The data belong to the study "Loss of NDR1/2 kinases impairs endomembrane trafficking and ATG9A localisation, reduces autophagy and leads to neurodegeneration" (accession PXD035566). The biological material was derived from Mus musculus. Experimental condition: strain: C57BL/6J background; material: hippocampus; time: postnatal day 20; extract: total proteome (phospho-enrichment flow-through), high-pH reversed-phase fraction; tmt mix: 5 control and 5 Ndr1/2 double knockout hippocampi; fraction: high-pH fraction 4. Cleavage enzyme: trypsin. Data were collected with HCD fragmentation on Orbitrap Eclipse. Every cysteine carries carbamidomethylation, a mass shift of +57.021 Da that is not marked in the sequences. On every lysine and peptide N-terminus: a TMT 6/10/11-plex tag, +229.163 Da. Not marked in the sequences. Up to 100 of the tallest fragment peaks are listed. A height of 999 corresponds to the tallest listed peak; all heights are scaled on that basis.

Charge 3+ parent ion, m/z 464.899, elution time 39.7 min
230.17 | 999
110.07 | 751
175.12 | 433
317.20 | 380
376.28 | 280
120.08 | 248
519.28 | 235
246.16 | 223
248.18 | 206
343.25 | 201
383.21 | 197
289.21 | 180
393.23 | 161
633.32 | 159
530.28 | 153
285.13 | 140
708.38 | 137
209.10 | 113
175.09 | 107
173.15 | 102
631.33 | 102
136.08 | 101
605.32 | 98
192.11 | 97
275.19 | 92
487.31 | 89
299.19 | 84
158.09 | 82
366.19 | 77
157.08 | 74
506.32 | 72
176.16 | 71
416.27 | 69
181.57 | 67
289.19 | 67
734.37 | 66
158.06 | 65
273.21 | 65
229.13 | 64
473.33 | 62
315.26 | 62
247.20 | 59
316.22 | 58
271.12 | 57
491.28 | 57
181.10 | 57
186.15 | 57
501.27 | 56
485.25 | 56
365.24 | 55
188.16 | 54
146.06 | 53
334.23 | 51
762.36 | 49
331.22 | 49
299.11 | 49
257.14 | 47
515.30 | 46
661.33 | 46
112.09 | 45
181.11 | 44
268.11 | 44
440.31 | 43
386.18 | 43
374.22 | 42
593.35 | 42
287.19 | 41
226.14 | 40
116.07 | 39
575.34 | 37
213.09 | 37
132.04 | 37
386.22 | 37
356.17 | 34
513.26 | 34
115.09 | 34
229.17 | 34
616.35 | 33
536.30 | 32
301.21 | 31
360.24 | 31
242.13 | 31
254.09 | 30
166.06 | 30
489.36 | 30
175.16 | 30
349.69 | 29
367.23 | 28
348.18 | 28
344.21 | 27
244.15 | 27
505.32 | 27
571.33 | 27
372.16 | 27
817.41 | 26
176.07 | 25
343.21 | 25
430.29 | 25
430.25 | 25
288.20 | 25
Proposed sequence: SW[Oxidation]NETFHAR (prob. 90%)
Elemental formula: C59[13C]4H90N17[15N]O18
Monoisotopic mass: 1391.6785 Da
Species: Mus musculus
Residues the ladder does not order: none
Assignments: 230.17 is tag ion | 110.07 is H immonium | 175.12 is y1 | 317.20 is b1 | 120.08 is F immonium | 519.28 is b2 | 246.16 is y2 | 383.21 is y3 | 289.21 is a1 | 633.32 is b3 | 530.28 is y4 | 631.33 is y5 | 605.32 is a3 | 192.11 is y3²⁺ | 158.09 is y1-NH3 | 366.19 is y3-NH3 | 734.37 is a4 | 229.13 is y2-NH3 | 491.28 is a2 | 501.27 is b2-H2O | 762.36 is b4 | 112.09 is R-NH3 immonium | 386.18 is internal-TFH | 356.17 is internal-FHA | 513.26 is y4-NH3